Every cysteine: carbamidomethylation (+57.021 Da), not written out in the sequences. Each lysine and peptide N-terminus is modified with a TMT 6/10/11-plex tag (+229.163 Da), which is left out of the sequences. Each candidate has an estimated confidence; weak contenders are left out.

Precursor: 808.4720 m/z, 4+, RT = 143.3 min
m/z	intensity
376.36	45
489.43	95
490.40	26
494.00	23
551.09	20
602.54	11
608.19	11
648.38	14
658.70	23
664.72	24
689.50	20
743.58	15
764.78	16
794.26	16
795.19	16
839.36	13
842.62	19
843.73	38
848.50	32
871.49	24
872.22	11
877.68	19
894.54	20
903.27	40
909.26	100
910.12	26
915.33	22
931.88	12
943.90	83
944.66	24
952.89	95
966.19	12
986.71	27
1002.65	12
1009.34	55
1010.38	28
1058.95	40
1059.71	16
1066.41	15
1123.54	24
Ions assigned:
376.36	y1
489.43	y2
602.54	y3
689.50	y4
986.71	y7
494.00	y7(2+)
608.19	y9(2+)
664.72	y10(2+)
764.78	y12(2+)
915.33	y15(2+)
1066.41	y18(2+)
648.38	b4
903.27	b16(2+)
952.89	b17(2+)
1009.34	b18(2+)
1058.95	b19(2+)
743.58	b13-H2O(2+)
843.73	b15-H2O(2+)
490.40	y2+i
Proposed sequence: AVTFPLGNAQSSTTVTVLVEPTVSLIK - probable
Calculated mass: 3229.8579 Da; Mass error: +0.3 ppm; Explained intensity: 53%; Cleavages seen: 13 of 26; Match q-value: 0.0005; Organism: Homo sapiens; Observed mass: 3229.859 Da

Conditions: The sample is from Homo sapiens. The protein sample was treated with trypsin for digestion. Fragmentation by CID; spectra measured on Orbitrap Fusion. The fragment scans are low resolution (about ±0.5 m/z).